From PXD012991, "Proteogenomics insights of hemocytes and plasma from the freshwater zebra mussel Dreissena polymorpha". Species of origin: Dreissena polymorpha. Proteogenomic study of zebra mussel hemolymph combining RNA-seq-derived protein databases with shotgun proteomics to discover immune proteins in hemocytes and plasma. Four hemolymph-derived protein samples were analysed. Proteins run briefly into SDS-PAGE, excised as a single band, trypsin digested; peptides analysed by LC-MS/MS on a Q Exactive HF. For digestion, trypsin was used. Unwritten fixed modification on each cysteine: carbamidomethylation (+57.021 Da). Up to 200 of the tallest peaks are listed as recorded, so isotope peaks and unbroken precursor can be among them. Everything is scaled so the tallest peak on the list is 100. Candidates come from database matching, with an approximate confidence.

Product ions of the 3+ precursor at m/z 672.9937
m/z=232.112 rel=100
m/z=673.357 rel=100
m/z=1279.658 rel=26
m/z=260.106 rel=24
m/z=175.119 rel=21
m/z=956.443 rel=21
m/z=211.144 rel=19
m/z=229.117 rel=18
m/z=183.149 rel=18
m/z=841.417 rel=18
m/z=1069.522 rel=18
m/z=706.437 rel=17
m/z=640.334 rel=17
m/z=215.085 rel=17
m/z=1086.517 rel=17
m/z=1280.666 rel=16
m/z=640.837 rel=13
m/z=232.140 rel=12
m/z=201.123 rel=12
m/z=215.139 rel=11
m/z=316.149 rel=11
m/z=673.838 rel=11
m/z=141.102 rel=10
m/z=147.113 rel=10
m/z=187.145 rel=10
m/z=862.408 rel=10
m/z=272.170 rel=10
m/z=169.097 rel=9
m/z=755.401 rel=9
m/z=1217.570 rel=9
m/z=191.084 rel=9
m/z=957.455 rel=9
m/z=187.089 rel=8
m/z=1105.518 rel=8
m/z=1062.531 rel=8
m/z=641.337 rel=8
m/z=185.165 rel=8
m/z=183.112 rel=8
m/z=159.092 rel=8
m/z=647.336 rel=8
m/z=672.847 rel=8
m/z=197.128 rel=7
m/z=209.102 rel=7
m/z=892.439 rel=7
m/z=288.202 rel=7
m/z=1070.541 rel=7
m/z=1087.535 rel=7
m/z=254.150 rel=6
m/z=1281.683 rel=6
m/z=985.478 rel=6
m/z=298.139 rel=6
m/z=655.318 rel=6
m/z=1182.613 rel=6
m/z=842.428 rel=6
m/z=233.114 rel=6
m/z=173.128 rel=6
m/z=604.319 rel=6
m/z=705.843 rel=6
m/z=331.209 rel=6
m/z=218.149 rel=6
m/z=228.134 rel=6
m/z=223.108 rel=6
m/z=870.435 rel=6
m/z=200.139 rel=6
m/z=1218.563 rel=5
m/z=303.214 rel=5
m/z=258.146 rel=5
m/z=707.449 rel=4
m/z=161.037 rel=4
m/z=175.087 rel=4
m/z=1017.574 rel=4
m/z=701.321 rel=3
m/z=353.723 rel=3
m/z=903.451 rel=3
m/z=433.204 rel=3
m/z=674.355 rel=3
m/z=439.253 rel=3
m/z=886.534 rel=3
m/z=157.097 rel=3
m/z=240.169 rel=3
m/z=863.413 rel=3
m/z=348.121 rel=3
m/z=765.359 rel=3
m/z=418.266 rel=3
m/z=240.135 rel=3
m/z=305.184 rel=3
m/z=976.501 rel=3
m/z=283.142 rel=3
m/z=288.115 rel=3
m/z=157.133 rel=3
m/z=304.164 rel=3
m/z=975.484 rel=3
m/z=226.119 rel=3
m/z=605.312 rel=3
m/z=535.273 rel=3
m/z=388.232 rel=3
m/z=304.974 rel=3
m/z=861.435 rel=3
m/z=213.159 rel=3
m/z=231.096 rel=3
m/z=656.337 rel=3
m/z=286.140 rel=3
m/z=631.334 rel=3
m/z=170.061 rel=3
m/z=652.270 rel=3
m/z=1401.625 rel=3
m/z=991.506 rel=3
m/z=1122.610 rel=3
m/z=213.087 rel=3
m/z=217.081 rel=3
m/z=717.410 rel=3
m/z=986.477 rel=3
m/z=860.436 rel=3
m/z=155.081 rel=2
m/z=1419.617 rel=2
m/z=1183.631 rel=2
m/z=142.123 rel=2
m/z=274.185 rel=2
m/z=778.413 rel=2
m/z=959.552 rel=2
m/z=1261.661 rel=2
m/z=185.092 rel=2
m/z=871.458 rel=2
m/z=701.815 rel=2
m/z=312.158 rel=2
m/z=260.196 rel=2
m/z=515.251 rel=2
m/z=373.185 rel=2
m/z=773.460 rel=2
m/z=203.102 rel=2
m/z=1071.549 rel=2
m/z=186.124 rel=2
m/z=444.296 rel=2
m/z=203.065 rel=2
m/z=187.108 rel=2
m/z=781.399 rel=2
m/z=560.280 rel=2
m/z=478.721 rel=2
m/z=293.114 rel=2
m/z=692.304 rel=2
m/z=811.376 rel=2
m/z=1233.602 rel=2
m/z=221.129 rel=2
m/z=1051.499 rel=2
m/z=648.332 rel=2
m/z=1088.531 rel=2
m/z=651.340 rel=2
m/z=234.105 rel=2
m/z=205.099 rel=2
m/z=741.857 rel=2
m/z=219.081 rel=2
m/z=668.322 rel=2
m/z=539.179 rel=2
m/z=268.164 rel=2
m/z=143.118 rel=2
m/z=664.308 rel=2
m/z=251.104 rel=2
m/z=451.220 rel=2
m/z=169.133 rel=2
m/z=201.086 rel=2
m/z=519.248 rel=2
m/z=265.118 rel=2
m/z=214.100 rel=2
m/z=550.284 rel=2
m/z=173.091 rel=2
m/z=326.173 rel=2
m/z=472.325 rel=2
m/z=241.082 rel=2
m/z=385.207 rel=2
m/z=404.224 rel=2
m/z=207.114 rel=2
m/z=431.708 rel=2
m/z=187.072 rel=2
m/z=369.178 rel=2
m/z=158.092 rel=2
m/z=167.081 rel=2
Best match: CVLDSYPLIDGHNDLSAK [99%]
Theoretical neutral mass: 2015.9622 Da
Bonds covered: 11 of 17
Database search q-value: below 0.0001
Precursor neutral mass: 2015.959 Da
Order not fixed by the main ion series: C1-V2, L3-Y6, G11-H12, N13-D14
Assigned peaks: 147.113: y1 | 200.139: y2-H2O | 201.123: y2-NH3 | 218.149: y2 | 232.112: a2 | 233.114: a2 isotope | 258.146: y5-H2O++ | 260.106: b2 | 286.140: IDG internal | 298.139: LDS-H2O internal | 305.184: y3 | 316.149: LDS internal | 418.266: y4 | 439.253: PLID internal | 478.721: y9++ | 631.334: y12-H2O++ | 640.334: y12++ | 640.837: y12++ isotope | 641.337: y12++ 2nd isotope | 647.336: y6 | 841.417: y8 | 842.428: y8 isotope | 870.435: y16-H2O++ | 956.443: y9 | 1069.522: y10 | 1182.613: y11 | 1261.661: y12-H2O | 1279.658: y12 | 1280.666: y12 isotope